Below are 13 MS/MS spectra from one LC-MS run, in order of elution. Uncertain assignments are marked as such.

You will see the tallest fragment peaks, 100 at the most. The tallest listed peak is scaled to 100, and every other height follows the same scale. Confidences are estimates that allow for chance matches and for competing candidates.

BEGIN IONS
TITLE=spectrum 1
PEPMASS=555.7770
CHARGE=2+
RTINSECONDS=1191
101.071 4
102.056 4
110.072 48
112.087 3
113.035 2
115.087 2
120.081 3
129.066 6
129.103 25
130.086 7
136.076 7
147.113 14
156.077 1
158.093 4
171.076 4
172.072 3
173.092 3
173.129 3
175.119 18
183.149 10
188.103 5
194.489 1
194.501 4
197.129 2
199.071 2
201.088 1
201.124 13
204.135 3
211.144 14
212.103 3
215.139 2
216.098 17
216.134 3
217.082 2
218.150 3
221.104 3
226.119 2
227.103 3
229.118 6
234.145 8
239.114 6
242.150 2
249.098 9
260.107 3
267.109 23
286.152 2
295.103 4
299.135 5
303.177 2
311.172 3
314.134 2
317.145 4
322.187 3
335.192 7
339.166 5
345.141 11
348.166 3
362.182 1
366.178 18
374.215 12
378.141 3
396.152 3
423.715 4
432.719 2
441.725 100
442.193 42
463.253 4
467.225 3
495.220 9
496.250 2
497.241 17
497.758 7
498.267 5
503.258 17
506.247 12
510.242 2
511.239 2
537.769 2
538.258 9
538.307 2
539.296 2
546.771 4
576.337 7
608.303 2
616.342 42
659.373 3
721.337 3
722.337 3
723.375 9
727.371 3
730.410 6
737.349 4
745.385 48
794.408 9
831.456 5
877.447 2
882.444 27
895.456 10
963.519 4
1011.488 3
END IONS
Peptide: VQ(deam)HELEAQR 90%
Modified residues: deamidation on Q2
Mass error: -6.4 ppm
Residues the ladder does not order: none
Explained peaks: y7²⁺ 441.73 | y6 745.39 | immonium H 110.07 | y5 616.34 | y7 882.44 | int Q(deam)H 267.11 | b3 366.18 | y1 175.12 | y4 503.26 | y8-H2O²⁺ 497.24 | a2 201.12 | y8²⁺ 506.25 | y3 374.22 | b4 495.22 | int Q(deam)H-CO 239.11 | b2 229.12 | immonium Q 101.07 | immonium E 102.06 | p-H2O²⁺ 546.77 | b6 737.35 | y1-NH3 158.09 | b3-H2O 348.17 | int Q(deam)HE 396.15 | y6-H2O 727.37 | immonium R-NH3 112.09 | y8 1011.49 | int Q(deam)HE-H2O 378.14 | int EA-CO 173.09 | a4 467.23 | b5 608.30 | y7-H2O²⁺ 432.72 | y2 303.18 | y2-NH3 286.15 | int EA 201.09

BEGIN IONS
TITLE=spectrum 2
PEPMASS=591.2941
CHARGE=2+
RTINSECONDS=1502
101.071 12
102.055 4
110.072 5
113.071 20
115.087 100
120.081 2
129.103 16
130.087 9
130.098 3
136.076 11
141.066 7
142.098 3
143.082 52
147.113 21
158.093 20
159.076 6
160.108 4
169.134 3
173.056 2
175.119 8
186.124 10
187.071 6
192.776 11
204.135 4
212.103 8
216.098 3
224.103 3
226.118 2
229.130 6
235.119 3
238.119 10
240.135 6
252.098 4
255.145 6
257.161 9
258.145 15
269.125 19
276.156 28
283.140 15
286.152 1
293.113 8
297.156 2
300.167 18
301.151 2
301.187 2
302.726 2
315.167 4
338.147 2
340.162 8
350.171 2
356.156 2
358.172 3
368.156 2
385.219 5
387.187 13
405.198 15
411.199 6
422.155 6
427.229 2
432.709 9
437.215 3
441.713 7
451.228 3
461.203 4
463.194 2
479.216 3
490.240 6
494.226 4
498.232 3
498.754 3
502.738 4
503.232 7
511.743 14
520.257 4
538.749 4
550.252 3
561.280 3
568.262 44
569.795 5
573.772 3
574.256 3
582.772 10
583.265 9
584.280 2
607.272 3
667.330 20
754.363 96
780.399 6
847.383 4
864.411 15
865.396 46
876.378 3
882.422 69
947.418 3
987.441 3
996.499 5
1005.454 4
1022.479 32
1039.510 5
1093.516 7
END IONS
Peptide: AAR(cit)QSVYEEK 99%
Modified residues: citrullination on R3
Mass error: +1.0 ppm
Residues the ladder does not order: none
Explained peaks: a2 115.09 | y6 754.36 | y7 882.42 | b2 143.08 | y7-NH3 865.40 | y4 568.26 | y8-NH3 1022.48 | y2 276.16 | y1 147.11 | y5 667.33 | b3 300.17 | y1-H2O 129.10 | y2-H2O 258.15 | b3-NH3 283.14 | y7-H2O 864.41 | y3 405.20 | y8-NH3²⁺ 511.74 | y3-H2O 387.19 | immonium Q 101.07 | immonium Y 136.08 | y7-H2O²⁺ 432.71 | y1-NH3 130.09 | int YE 293.11 | y9-NH3 1093.52 | y7²⁺ 441.71 | int YEE 422.16 | int AR(cit) 229.13 | b4-NH3 411.20 | y8 1039.51 | y8²⁺ 520.26 | immonium E 102.06 | int QSV 315.17 | int SVYE 479.22 | int QS 216.10 | b5-NH3 498.23 | y4-H2O 550.25 | int QSV-H2O 297.16 | int SVY 350.17 | int R(cit)Q 286.15

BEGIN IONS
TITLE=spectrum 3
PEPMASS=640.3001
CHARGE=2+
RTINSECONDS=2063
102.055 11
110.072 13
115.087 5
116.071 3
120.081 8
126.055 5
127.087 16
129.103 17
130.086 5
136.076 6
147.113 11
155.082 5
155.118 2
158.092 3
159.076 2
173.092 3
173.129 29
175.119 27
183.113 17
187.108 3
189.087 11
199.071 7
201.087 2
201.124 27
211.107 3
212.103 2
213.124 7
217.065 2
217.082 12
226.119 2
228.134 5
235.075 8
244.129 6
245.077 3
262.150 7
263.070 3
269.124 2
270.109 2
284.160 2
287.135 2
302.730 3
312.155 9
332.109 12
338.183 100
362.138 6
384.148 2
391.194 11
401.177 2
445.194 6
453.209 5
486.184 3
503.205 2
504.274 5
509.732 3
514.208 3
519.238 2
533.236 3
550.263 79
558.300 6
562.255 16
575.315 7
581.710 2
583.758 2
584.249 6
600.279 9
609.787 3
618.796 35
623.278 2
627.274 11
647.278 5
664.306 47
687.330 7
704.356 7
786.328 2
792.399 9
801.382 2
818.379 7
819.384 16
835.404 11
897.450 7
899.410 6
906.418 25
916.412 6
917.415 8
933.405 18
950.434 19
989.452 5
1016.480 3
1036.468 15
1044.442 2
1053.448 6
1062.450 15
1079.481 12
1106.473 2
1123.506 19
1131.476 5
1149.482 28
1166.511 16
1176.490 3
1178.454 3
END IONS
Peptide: ISEDK(carb)NPDYR 99%
Modified residues: carbamylation on K5
Mass error: +1.3 ppm
Residues the ladder does not order: none
Explained peaks: y2 338.18 | y4 550.26 | y5 664.31 | a2 173.13 | y9-NH3 1149.48 | b2 201.12 | y1 175.12 | y7 950.43 | y7-NH3 933.41 | b2-H2O 183.11 | y9 1166.51 | y8-NH3 1062.45 | int SE 217.08 | y8 1079.48 | int SED 332.11 | immonium E 102.06 | int SE-CO 189.09 | y6 835.40 | b3-H2O 312.16 | int SE-H2O 199.07 | y6-NH3 818.38 | immonium Y 136.08 | b4 445.19 | y5-NH3 647.28 | y3 453.21 | y4-NH3 533.24 | y1-NH3 158.09 | int ED 245.08 | int NP 212.10 | y9²⁺ 583.76 | int DK(carb) 287.14 | int DK(carb)N 401.18

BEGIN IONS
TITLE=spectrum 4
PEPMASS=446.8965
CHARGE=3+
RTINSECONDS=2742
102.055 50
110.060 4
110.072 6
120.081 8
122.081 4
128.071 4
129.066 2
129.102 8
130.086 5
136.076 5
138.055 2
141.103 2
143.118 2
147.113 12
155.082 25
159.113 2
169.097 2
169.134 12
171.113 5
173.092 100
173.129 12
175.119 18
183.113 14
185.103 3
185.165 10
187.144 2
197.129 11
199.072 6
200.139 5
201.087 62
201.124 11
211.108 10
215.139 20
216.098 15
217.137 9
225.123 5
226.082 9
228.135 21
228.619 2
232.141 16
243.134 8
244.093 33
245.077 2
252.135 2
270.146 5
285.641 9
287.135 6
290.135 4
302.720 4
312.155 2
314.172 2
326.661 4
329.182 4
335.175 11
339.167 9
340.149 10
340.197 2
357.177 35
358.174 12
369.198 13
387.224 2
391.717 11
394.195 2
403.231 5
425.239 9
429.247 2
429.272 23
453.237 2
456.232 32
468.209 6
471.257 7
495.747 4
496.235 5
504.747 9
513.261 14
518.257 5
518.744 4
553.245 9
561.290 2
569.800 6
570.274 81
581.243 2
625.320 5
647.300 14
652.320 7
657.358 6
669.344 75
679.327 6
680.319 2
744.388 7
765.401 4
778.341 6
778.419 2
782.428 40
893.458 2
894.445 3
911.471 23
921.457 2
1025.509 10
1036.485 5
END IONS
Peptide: AQ(deam)LNELVNSHGR 99%
Modified residues: deamidation on Q2
Mass error: -0.8 ppm
Residues the ladder does not order: A1-Q2
Explained peaks: a2 173.09 | y5 570.27 | y6 669.34 | b2 201.09 | immonium E 102.06 | y7 782.43 | int Q(deam)LN 357.18 | int NE 244.09 | y4 456.23 | y8 911.47 | int LN 228.14 | int Q(deam)L-CO 215.14 | y1 175.12 | y2 232.14 | int NE-CO 216.10 | y9²⁺ 513.26 | y3 369.20 | y6²⁺ 335.18 | y7²⁺ 391.72 | y9 1025.51 | y9-NH3²⁺ 504.75 | y5²⁺ 285.64 | y5-NH3 553.25 | int NE-H2O 226.08 | int Q(deam)L 243.13 | y10²⁺ 569.80 | immonium H 110.07 | int LN-CO 200.14 | y11-H2O²⁺ 625.32 | y7-NH3 765.40 | y6-NH3²⁺ 326.66 | y3²⁺ 185.10 | y8-NH3 894.45 | b3 314.17 | y4²⁺ 228.62 | y8-H2O 893.46 | y10-NH3²⁺ 561.29

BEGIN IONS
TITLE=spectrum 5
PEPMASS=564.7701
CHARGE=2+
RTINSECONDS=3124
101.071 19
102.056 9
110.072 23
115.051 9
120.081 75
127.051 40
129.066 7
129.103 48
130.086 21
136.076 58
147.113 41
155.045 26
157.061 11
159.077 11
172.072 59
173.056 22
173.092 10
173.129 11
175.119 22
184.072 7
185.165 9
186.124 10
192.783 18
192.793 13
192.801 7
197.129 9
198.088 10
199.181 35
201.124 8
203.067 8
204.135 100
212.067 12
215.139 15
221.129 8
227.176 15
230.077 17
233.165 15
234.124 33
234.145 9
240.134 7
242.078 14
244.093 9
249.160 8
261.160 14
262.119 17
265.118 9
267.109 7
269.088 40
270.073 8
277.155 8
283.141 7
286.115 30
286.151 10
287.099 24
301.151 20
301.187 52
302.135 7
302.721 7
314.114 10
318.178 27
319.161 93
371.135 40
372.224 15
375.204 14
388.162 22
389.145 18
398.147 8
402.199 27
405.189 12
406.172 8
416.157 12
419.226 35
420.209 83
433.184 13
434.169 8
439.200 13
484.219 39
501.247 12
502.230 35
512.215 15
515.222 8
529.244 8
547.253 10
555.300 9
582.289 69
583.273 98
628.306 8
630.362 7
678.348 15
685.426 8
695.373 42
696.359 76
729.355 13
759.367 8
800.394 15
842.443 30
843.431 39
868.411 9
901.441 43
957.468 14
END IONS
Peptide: GNN(deam)FLYTNGK 50% or GNNFLYTN(deam)GK 45%
Explained peaks for the leading candidate: y2 204.14 | immonium F 120.08 | y5 582.29 | b2 172.07 | immonium Y 136.08 | y1-H2O 129.10 | y6 695.37 | y1 147.11 | b3-H2O 269.09 | y4 419.23 | y7 842.44 | y3 318.18 | y4-NH3 402.20 | b2-NH3 155.05 | b3 287.10 | y1-NH3 130.09 | y3-NH3 301.15 | y6-NH3 678.35 | y8 957.47 | b4-H2O 416.16 | b5 547.25 | y2-H2O 186.12 | a4 406.17 | b4 434.17 | b5-H2O 529.24 | b3-NH3 270.07

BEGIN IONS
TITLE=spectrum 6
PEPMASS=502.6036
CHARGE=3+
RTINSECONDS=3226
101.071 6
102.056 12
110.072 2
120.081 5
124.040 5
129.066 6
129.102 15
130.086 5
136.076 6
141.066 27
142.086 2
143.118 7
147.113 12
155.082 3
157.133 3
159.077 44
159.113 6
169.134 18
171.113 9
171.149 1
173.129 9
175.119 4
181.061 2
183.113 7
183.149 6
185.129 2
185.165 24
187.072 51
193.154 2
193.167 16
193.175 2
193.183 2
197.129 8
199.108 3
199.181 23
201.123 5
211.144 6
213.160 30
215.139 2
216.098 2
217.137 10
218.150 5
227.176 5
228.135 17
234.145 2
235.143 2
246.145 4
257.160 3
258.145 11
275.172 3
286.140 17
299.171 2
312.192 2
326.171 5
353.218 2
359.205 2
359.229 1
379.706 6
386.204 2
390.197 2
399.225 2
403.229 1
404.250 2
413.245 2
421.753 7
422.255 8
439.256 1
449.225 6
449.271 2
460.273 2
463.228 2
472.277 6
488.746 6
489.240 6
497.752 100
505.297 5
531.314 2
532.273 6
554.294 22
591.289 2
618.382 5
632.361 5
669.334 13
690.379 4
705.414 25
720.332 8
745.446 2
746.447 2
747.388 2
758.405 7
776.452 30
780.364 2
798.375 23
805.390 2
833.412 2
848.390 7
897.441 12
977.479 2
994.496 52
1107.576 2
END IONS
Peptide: GEVLLPVEHQ(deam)QQK 95% or GEVLLPVEHQQ(deam)QK 5%
Modified residues: deamidation on Q10
Mass error: +0.3 ppm
Residues the ladder does not order: G1-E2
Explained peaks for the leading candidate: y8²⁺ 497.75 | y8 994.50 | b2 187.07 | a2 159.08 | int VL 213.16 | int VL-CO 185.17 | int LL-CO 199.18 | y6 798.38 | y9²⁺ 554.29 | int PV-CO 169.13 | b3 286.14 | y1-H2O 129.10 | y5 669.33 | immonium E 102.06 | y7 897.44 | y1 147.11 | a3 258.15 | int PVEHQ(deam)Q 720.33 | int PV 197.13 | immonium Q 101.07 | int LP-CO 183.15 | y8-NH3²⁺ 489.24 | y4 532.27 | y8-H2O²⁺ 488.75 | int LP 211.14 | y7²⁺ 449.23 | y1-NH3 130.09 | int LL 227.18 | int PVE 326.17 | y2 275.17 | y2-H2O 257.16 | b4 399.23 | y9 1107.58 | y3-NH3 386.20 | immonium H 110.07 | int PVEH 463.23 | y6-H2O 780.36 | y3 403.23 | int LPVE 439.26

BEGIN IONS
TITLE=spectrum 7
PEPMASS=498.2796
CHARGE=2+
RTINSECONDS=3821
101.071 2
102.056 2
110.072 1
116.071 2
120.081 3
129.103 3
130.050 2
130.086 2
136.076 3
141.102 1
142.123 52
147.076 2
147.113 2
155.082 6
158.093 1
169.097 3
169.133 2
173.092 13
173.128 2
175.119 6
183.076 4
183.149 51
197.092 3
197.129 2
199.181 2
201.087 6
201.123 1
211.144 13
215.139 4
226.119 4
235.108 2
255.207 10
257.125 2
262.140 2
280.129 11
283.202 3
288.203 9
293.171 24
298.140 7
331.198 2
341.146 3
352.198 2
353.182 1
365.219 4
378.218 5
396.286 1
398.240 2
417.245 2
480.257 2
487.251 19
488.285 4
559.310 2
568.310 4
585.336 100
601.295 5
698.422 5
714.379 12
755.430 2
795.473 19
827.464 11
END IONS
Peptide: Q(deam)APIPAELR 99%
Modified residues: deamidation on Q1
Mass error: -0.1 ppm
Residues the ladder does not order: Q1-A2
Explained peaks: y5 585.34 | int PI-CO 183.15 | y5²⁺ 293.17 | y7 795.47 | a2 173.09 | int PI 211.14 | b3-H2O 280.13 | y2 288.20 | b3 298.14 | y1 175.12 | b2 201.09 | y6 698.42 | y4 488.29 | b2-H2O 183.08 | y5-NH3 568.31 | int AP 169.10 | a1 102.06 | y3 417.25 | y7²⁺ 398.24 | y1-NH3 158.09 | int AP-CO 141.10

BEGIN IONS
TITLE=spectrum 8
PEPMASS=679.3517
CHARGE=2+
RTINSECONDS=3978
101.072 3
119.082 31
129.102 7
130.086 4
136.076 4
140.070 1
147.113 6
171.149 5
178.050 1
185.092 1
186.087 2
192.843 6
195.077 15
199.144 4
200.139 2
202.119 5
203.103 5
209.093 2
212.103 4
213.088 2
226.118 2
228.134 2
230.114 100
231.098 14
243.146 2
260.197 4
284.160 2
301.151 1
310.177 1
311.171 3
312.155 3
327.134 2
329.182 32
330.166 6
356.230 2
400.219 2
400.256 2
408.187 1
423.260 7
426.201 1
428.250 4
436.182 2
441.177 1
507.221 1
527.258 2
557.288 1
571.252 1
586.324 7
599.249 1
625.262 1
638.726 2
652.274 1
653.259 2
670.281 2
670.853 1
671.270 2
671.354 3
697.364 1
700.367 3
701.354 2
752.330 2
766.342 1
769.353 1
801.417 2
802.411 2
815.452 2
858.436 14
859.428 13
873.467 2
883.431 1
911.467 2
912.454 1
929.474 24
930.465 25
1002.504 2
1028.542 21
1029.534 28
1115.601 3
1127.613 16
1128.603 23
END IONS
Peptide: TQVVAGTNYYIK as its M+1 isotope 80% or TQVVAGTN(deam)YYIK 10%
Explained peaks for the leading candidate: b2 230.11 | b3 329.18 | y8 929.47 | y9 1028.54 | y10 1127.61 | y7 858.44 | y4 586.32 | y3 423.26 | y1-H2O 129.10 | y1 147.11 | a2 202.12 | int VV-CO 171.15 | b2-H2O 212.10 | y2 260.20 | b4 428.25 | int VV 199.14 | y1-NH3 130.09 | immonium Y 136.08 | immonium Q 101.07 | b3-NH3 312.16 | y5 700.37 | b3-H2O 311.17 | b2-NH3 213.09 | int QV-CO 200.14 | int YY 327.13 | int QV 228.13 | a4 400.26 | y6 801.42 | y8-H2O 911.47 | int GTNY 436.18 | int NYY 441.18 | y8-NH3 912.45

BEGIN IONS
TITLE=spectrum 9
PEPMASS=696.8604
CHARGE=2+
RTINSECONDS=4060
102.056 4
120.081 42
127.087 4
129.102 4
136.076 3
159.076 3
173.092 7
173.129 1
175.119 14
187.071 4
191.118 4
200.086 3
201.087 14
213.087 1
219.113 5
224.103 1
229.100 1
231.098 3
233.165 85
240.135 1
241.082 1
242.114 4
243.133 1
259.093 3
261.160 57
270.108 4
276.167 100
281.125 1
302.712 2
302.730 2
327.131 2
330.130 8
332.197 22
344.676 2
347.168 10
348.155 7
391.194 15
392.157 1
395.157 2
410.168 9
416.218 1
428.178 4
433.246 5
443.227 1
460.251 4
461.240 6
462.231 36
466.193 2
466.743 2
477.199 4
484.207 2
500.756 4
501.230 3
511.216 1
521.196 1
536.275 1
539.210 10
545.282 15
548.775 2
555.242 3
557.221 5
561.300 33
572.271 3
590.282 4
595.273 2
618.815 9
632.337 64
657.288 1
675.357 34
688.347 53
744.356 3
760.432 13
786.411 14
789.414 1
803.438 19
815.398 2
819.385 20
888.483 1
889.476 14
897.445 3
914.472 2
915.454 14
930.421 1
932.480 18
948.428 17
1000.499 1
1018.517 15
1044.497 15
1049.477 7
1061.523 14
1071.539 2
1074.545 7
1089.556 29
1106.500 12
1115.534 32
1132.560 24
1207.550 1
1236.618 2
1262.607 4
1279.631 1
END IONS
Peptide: LFAEEK(carb)AVADTR 99%
Modified residues: carbamylation on K6
Mass error: +1.3 ppm
Residues the ladder does not order: none
Explained peaks: y2 276.17 | a2 233.17 | y6 632.34 | b2 261.16 | p-NH3²⁺ 688.35 | immonium F 120.08 | y4 462.23 | y5 561.30 | y10-NH3 1115.53 | y10 1132.56 | b3 332.20 | y7 803.44 | y8 932.48 | y9-NH3 1044.50 | y3 391.19 | y9 1061.52 | int AE 201.09 | y7-NH3 786.41 | y1 175.12 | y8-NH3 915.45 | int AEE 330.13 | int AE-CO 173.09 | int FAE 348.16 | b4 461.24 | int FA 219.11 | a4 433.25 | int FA-CO 191.12 | b5 590.28 | immonium E 102.06 | int AD 187.07 | int FAEE 477.20 | y11-NH3 1262.61 | int EE-CO 231.10 | b5-H2O 572.27 | int AD-CO 159.08 | int EE 259.09 | b6-NH3 744.36 | int AEEK(carb) 501.23 | b7-NH3 815.40 | y8²⁺ 466.74 | y11 1279.63 | b4-H2O 443.23 | int EE-H2O 241.08

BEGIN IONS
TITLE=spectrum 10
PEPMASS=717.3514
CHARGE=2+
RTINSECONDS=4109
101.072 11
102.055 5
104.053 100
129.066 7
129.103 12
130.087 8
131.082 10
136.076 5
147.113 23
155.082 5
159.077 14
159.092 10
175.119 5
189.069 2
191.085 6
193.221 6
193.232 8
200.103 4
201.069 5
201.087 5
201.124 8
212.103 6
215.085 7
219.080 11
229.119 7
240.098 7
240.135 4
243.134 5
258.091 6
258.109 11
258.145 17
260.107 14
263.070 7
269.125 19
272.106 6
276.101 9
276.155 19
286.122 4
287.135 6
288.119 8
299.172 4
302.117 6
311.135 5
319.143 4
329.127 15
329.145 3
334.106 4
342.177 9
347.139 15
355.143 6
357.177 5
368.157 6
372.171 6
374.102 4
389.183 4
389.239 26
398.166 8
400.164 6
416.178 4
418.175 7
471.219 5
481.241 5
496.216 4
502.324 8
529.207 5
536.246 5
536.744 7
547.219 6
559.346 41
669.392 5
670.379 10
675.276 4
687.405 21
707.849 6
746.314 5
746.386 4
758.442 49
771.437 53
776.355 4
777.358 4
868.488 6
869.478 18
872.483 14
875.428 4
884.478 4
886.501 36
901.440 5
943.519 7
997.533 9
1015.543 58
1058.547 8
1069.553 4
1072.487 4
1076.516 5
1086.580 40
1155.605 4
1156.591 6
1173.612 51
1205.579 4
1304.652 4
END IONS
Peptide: AGMSAEQAQGLLEK as its M+1 isotope 90%
Modified residues: none
Residues the ladder does not order: A1-G2
Explained peaks: immonium M 104.05 | y9 1015.54 | y11 1173.61 | y7 758.44 | y5 559.35 | y10 1086.58 | y8 886.50 | y3 389.24 | y1 147.11 | y6 687.41 | y2 276.16 | y8-NH3 869.48 | y2-H2O 258.15 | b4-H2O 329.13 | b4 347.14 | b3 260.11 | int SA 159.08 | y1-H2O 129.10 | int EQ 258.11 | int MS 219.08 | a2 101.07 | y6-NH3 670.38 | int SA-CO 131.08 | y9-H2O 997.53 | int GMS 276.10 | y4 502.32 | int SAE 288.12 | y1-NH3 130.09 | b2 129.07 | int EQ-H2O 240.10 | b5 418.18 | b6 547.22 | p-H2O²⁺ 707.85 | b5-H2O 400.16 | int GMS-H2O 258.09 | y11-NH3 1156.59 | y8-H2O 868.49 | int MS-CO 191.09 | int AE 201.09 | b6-H2O 529.21 | int AEQ-H2O 311.14 | immonium E 102.06 | b8 746.31 | int MS-H2O 201.07 | int LE 243.13 | y6-H2O 669.39 | int SAEQ 416.18 | a4 319.14 | int QA 200.10 | int QGL 299.17 | b7 675.28 | y11-H2O 1155.61 | y10-NH3 1069.55 | y12 1304.65 | int AEQ 329.15 | int GM 189.07

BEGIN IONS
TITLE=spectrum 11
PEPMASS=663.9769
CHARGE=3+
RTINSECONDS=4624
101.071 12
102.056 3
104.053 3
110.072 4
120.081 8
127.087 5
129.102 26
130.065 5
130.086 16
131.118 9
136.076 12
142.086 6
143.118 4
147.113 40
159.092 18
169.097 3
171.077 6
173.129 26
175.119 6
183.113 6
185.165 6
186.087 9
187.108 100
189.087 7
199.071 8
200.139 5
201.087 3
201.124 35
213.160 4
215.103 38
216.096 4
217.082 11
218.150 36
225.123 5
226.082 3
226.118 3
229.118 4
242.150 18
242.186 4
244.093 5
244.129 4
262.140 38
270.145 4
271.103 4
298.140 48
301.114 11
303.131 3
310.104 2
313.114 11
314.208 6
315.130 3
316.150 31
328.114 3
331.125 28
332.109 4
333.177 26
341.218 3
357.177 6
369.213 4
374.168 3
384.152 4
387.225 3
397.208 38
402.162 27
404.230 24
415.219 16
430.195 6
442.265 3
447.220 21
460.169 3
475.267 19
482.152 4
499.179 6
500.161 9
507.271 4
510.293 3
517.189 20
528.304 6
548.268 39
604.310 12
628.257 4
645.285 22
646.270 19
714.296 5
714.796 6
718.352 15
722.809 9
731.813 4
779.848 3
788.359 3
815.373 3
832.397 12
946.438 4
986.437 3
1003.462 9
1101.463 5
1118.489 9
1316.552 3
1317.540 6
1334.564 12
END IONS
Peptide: DVTVLQN(deam)TDGNNNEAWAK 98%
Modified residues: deamidation on N7
Mass error: +0.7 ppm
Residues the ladder does not order: D1-V2, N7-T8
Explained peaks: a2 187.11 | b3-H2O 298.14 | y1 147.11 | b4-H2O 397.21 | b2 215.10 | y2 218.15 | y2-NH3 201.12 | b3 316.15 | y1-H2O 129.10 | y3 404.23 | y4 475.27 | immonium W 159.09 | int LQ 242.15 | y1-NH3 130.09 | b4 415.22 | y6 718.35 | immonium Q 101.07 | y12 1334.56 | y7 832.40 | y5 604.31 | int N(deam)T 217.08 | y9 1003.46 | y13-H2O²⁺ 722.81 | y10 1118.49 | int N(deam)T-H2O 199.07 | int N(deam)T-CO 189.09 | int LQN(deam) 357.18 | int TVL 314.21 | b5 528.30 | y12-NH3 1317.54 | int VL-CO 185.17 | y10-NH3 1101.46 | int QN(deam) 244.09 | y2-H2O 200.14 | y13²⁺ 731.81 | y8 946.44 | int VL 213.16 | int QN(deam)-CO 216.10 | int N(deam)TD 332.11 | y9-NH3 986.44 | b5-H2O 510.29 | immonium E 102.06 | int NEA 315.13 | y14²⁺ 788.36 | y7-NH3 815.37 | y12-H2O 1316.55 | y14-NH3²⁺ 779.85 | int QN(deam)TD 460.17 | int TVLQ 442.27 | int VLQ 341.22 | a4 387.23 | int EA 201.09

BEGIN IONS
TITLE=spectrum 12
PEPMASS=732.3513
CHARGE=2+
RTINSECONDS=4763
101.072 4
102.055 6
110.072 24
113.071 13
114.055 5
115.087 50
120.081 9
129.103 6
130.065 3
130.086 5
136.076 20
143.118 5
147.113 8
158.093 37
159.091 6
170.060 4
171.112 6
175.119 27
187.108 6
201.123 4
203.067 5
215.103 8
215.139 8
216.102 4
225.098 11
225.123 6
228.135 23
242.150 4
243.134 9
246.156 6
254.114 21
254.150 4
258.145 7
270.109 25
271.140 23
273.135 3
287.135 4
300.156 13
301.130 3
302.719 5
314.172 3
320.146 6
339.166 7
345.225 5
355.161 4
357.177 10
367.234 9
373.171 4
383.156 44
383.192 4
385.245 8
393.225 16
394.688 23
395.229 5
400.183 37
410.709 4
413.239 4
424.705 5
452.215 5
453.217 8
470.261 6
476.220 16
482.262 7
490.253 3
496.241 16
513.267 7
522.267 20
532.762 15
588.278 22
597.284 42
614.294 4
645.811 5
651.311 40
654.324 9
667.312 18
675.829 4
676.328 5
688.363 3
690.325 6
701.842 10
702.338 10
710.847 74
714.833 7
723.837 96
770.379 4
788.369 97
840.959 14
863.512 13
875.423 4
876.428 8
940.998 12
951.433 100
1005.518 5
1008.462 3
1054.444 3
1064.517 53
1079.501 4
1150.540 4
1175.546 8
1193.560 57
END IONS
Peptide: (carb)-ARELYHEEFAR 90%
Modified residues: carbamylation on the N-terminus
Mass error: -5.0 ppm
Residues the ladder does not order: A1-R2
Explained peaks: y7 951.43 | y6 788.37 | p-NH3²⁺ 723.84 | y9 1193.56 | y8 1064.52 | y9²⁺ 597.28 | y5 651.31 | y1-NH3 158.09 | y1 175.12 | immonium H 110.07 | y6²⁺ 394.69 | y9-H2O²⁺ 588.28 | y4 522.27 | immonium Y 136.08 | y3 393.23 | y7²⁺ 476.22 | y8²⁺ 532.76 | immonium F 120.08 | int EL 243.13 | int EL-CO 215.14 | y9-H2O 1175.55 | immonium E 102.06 | y2 246.16 | int EL-H2O 225.12 | int YH-CO 273.14 | int YH 301.13

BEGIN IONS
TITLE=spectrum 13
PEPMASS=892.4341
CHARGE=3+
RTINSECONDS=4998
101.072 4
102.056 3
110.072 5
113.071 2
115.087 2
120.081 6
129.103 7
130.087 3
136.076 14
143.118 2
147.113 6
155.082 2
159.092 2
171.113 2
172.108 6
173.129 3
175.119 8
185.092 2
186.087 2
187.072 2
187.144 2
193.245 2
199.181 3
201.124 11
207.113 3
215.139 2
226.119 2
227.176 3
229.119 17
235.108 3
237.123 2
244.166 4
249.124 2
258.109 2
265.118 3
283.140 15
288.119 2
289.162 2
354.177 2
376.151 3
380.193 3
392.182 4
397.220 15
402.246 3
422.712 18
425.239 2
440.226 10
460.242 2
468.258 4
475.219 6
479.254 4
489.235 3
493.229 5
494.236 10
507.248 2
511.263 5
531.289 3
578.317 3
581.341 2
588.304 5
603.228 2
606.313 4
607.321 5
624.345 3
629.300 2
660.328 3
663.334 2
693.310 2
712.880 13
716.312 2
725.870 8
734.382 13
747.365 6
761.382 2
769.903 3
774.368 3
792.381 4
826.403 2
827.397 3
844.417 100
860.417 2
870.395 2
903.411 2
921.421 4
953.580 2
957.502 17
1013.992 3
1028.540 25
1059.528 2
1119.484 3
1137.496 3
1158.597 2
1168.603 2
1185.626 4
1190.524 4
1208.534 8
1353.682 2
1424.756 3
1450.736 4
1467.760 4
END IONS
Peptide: VEYTLGEESEAPGQR(cit)ALPSEELNR 99%
Modified residues: citrullination on R15
Mass error: +3.1 ppm
Residues the ladder does not order: V1-E2, S9-E10, P12-Q14
Explained peaks: y7 844.42 | y9 1028.54 | y7²⁺ 422.71 | b2 229.12 | y8 957.50 | int PGQ 283.14 | immonium Y 136.08 | y13²⁺ 734.38 | a2 201.12 | int PGQR(cit) 440.23 | b11 1208.53 | y1 175.12 | y13-NH3²⁺ 725.87 | y6 747.37 | b4-H2O 475.22 | int PGQR(cit)A 511.26 | b4 493.23 | b5-H2O 588.30 | b11-H2O 1190.52 | b3 392.18 | immonium Q 101.07 | y8²⁺ 479.25 | b5 606.31 | y13 1467.76 | y10 1185.63 | b8 921.42 | y13-NH3 1450.74 | b7 792.38 | y5 660.33 | y14²⁺ 769.90 | b7-H2O 774.37 | y4 531.29 | y7-NH3 827.40 | a5 578.32 | int PGQR(cit)AL 624.35 | y3 402.25 | int YT 265.12 | immonium E 102.06 | b10-H2O 1119.48 | b10 1137.50 | int EYTL 507.25 | y2 289.16 | y10-NH3 1168.60 | int TL 215.14 | int LG 171.11 | int TL-CO 187.14 | int PG 155.08 | int APGQ 354.18 | b8-H2O 903.41 | int YT-CO 237.12 | int SEA 288.12 | int GE 187.07 | int GQ 186.09 | int APG 226.12 | y12-NH3 1353.68 | y14-NH3²⁺ 761.38 | int PS 185.09 | int LG-CO 143.12 | y7-H2O 826.40 | b6 663.33

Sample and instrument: Sample species: Homo sapiens. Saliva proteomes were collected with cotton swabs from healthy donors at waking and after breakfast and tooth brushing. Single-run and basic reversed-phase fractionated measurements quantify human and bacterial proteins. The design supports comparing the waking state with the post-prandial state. The protein sample was treated with trypsin for digestion. Fragmentation type: HCD.